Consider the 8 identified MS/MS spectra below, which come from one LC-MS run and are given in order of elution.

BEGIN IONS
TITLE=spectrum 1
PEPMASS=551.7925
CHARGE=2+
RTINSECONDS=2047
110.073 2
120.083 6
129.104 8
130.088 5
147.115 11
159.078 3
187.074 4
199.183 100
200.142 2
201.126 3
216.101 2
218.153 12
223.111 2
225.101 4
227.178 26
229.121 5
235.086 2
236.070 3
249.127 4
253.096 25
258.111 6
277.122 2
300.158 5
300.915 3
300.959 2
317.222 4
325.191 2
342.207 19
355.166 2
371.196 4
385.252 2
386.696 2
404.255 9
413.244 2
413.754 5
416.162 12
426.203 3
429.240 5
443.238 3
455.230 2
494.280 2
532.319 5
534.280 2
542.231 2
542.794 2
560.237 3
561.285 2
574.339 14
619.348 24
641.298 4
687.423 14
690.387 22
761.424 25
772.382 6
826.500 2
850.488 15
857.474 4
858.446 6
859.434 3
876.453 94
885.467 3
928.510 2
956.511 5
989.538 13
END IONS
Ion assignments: [(574.34, "y6"), (687.42, "y7 +I"), (850.49, "y8 +Y"), (494.28, "y9^2+ +H"), (253.10, "b2 +DH"), (416.16, "b3 +Y"), (235.09, "b2-18"), (225.10, "a2"), (110.07, "imm(H)")]
Rank 1: DHYIGATIGR (fairly high)
Likely interfering peptide: LLDAASQSVAK (2+, m/z 551.82): y1 147.12, y2 218.15, b2 227.18, y3 317.22, b3 342.21, y4 404.26, b4 413.24, y5 532.32, y6 619.35, y7 690.39, y8 761.42, y9 876.45, b10 956.51, y10 989.54

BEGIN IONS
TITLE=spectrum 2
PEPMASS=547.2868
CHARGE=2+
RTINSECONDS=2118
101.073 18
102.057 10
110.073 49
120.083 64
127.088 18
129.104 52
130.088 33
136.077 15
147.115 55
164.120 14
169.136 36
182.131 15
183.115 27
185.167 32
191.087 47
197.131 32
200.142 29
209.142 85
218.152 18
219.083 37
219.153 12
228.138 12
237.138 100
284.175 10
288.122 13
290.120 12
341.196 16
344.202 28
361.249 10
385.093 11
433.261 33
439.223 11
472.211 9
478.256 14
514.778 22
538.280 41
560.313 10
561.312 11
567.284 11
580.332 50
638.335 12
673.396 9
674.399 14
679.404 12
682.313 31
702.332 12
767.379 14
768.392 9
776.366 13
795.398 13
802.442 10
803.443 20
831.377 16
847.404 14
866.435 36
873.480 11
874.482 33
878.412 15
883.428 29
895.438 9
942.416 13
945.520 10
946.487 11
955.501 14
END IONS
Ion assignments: [(147.12, "y1 +K"), (439.22, "y3 +YE"), (567.28, "y4 +Q"), (682.31, "y5 +D"), (795.40, "y6 +L"), (866.44, "y7 +A"), (228.14, "b2 +QV"), (129.10, "y1-18"), (130.09, "y1-17"), (101.07, "a1"), (200.14, "a2"), (538.28, "p-18^2+"), (102.06, "imm(E)"), (136.08, "imm(Y)")]
Rank 1: QVALDQYEK (high)
Likely interfering peptide: HVPVFVQEDM(ox)VGHK (3+, m/z 546.62): b2 237.14, y2 284.18, y3 341.20, b4 433.26, b5 580.33, b6 679.40, y6 702.33, y7 831.38

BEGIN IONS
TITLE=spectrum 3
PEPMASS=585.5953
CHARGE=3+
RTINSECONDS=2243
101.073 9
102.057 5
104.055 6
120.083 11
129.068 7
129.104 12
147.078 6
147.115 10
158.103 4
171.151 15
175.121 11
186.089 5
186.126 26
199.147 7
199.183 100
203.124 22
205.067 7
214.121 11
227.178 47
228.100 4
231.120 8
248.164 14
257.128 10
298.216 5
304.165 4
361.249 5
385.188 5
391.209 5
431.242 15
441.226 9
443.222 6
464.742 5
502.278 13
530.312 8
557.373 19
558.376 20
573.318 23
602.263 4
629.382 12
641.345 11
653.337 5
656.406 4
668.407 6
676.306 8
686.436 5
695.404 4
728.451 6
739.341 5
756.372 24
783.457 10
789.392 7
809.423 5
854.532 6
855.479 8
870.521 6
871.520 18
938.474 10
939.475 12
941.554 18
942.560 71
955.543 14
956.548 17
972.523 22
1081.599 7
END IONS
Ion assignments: [(175.12, "y1 +R"), (304.17, "y2 +E"), (441.23, "y3 +H"), (641.35, "y5 +SI"), (756.37, "y6 +D"), (205.07, "b2 +M(ox)G"), (739.34, "y6-17"), (602.26, "b6-64"), (101.07, "imm(Q)"), (102.06, "imm(E)"), (104.06, "imm(M)"), (120.08, "imm(F)")]
Rank 1: M(ox)GADFQM(ox)SVDSIHER (fairly high)
Likely interfering peptide: LIAGQQPVITK (2+, m/z 584.37): y1 147.12, b2 227.18, y2 248.16, b3 298.22, y3 361.25, y5 557.37, y8 870.52, y9 941.55

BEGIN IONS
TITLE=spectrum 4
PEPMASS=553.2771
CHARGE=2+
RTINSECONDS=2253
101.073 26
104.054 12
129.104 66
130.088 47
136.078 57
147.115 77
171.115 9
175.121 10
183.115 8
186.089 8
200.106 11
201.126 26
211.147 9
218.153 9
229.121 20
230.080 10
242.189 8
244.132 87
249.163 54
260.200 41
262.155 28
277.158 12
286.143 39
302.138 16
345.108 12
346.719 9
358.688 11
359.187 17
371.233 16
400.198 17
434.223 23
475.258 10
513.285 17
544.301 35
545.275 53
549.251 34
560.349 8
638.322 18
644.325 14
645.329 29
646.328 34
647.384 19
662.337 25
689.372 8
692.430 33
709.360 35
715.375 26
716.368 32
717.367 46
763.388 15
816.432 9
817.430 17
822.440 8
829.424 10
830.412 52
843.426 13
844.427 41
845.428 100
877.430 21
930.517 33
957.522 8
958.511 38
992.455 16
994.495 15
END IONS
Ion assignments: [(175.12, "y1 +R"), (434.22, "y4 +AGM"), (549.25, "y5 +D"), (662.34, "y6 +L"), (763.39, "y7 +T"), (877.43, "y8 +N"), (992.46, "y9 +D"), (229.12, "b2 +LD"), (644.33, "y6-18"), (201.13, "a2"), (104.05, "imm(M)")]
Rank 1: LDNTLDAGMR (fairly high)

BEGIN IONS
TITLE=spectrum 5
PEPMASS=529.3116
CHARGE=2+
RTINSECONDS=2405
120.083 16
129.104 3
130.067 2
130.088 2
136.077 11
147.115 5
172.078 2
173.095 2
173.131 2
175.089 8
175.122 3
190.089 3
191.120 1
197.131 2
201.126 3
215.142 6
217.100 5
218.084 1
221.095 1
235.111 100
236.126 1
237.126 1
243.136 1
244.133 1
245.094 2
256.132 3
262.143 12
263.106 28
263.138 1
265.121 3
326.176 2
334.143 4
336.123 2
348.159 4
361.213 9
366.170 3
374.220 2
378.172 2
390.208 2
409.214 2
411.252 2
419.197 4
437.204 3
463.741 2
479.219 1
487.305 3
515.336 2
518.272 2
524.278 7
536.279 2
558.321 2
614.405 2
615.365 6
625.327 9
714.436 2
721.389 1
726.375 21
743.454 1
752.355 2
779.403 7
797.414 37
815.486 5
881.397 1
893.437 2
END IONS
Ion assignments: [(175.12, "y1 +R"), (374.22, "y3 +AQ"), (487.31, "y4 +L"), (615.37, "y5 +Q"), (714.44, "y6 +V"), (815.49, "y7 +T"), (243.14, "b2 +EI"), (326.18, "b3-18"), (215.14, "a2")]
Rank 1: EITVQLAQR (fairly high)
Likely interfering peptide: DFATTYVDK (2+, m/z 530.26): y1 147.12, y2 262.14, b2 263.11, b3 334.14, y3 361.21, y4 524.28, y5 625.33, y6 726.38, y7 797.41

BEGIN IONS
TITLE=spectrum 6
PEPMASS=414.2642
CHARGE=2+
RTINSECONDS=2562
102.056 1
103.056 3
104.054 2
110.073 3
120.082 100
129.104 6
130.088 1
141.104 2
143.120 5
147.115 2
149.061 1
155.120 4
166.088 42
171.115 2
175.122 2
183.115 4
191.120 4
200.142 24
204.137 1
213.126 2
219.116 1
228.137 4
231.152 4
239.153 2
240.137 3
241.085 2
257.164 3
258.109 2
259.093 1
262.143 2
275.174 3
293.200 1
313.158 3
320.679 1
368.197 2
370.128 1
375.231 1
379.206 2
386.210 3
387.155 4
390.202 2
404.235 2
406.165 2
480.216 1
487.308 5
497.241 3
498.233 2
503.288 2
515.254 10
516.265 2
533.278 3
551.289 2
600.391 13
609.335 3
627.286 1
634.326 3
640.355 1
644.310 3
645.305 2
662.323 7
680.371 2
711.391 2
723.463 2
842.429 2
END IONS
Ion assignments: [(175.12, "y1 +R"), (487.31, "y4 +AQL"), (600.39, "y5 +I"), (228.14, "b2 +NI"), (200.14, "a2")]
Rank 1: NIIAQLR (fairly high)

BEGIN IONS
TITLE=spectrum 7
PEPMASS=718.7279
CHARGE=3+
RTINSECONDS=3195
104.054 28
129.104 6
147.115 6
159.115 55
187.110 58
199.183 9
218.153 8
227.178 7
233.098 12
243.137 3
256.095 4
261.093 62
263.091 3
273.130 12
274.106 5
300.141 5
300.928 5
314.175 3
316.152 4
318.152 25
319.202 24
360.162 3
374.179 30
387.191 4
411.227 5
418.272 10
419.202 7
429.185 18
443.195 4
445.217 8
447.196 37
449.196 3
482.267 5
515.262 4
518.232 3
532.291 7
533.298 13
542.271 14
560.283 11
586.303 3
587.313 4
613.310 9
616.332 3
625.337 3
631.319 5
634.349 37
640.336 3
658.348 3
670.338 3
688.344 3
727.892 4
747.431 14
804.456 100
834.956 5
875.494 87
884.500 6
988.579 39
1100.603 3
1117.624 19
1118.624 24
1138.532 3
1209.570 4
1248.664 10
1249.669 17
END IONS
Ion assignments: [(147.12, "y1 +K"), (727.89, "y15^2+"), (834.96, "y17^2+ +TI"), (884.50, "y18^2+ +V"), (274.11, "b3 +GSE"), (387.19, "b4 +I"), (587.31, "b6 +VT"), (129.10, "y1-18"), (875.49, "y18-18^2+"), (256.10, "b3-18"), (1117.62, "b12-18"), (1118.62, "b12-18 isotope")]
Rank 1: GSEIVTIGGLHAVVSSVDTANK (fairly high)
Likely interfering peptide: SVMELAGITDVTAK (2+, m/z 717.89): b2 187.11, y2 218.15, b3 318.15, y3 319.20, y4 418.27, b4 447.20, y5 533.30, b5 560.28, b6 631.32, y6 634.35, b7 688.34, y7 747.43, y8 804.46, y10 988.58, y12 1248.66

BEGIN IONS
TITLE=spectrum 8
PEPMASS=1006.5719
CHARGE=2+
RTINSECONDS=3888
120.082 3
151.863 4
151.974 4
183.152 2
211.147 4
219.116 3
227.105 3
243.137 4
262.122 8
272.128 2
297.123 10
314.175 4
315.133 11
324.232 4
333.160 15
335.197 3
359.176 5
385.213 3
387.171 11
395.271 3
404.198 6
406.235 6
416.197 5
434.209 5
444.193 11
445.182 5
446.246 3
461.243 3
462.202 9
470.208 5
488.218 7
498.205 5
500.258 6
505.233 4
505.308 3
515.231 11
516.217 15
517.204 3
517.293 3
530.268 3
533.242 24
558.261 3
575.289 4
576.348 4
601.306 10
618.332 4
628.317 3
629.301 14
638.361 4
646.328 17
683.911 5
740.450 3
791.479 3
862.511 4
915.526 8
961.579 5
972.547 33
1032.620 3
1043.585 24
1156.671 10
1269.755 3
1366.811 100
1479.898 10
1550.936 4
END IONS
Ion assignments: [(335.20, "y3 +STK"), (406.24, "y4 +A"), (505.31, "y5 +V"), (576.35, "y6 +A"), (915.53, "y9 +PEI"), (972.55, "y10 +G"), (1043.59, "y11 +A"), (1156.67, "y12 +L"), (1269.76, "y13 +L"), (1366.81, "y14 +P"), (683.91, "y14^2+"), (1479.90, "y15 +L"), (740.45, "y15^2+"), (1550.94, "y16 +A"), (315.13, "b3 +EAN"), (462.20, "b4 +F"), (533.24, "b5 +A"), (646.33, "b6 +L"), (297.12, "b3-18"), (444.19, "b4-18"), (445.18, "b4-17"), (515.23, "b5-18"), (516.22, "b5-17"), (628.32, "b6-18"), (629.30, "b6-17"), (434.21, "a4"), (618.33, "a6"), (183.15, "int. LP-28"), (211.15, "int. LP"), (219.12, "int. FA"), (227.11, "int. PE"), (243.14, "int. EI"), (262.12, "int. NF"), (314.18, "int. EIA"), (324.23, "int. LPL"), (333.16, "int. ANF"), (395.27, "int. ALPL"), (404.20, "int. ANFA"), (446.25, "int. NFAL"), (120.08, "imm(F)")]
Rank 1: EANFALPLLAGPEIAVASTK (high)

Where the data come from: Sample details: material: bacterial cells; medium: meat simulation medium; time: exponential growth phase. Proteins were digested with trypsin. Mass spectrometer Q Exactive HF-X, fragmentation HCD.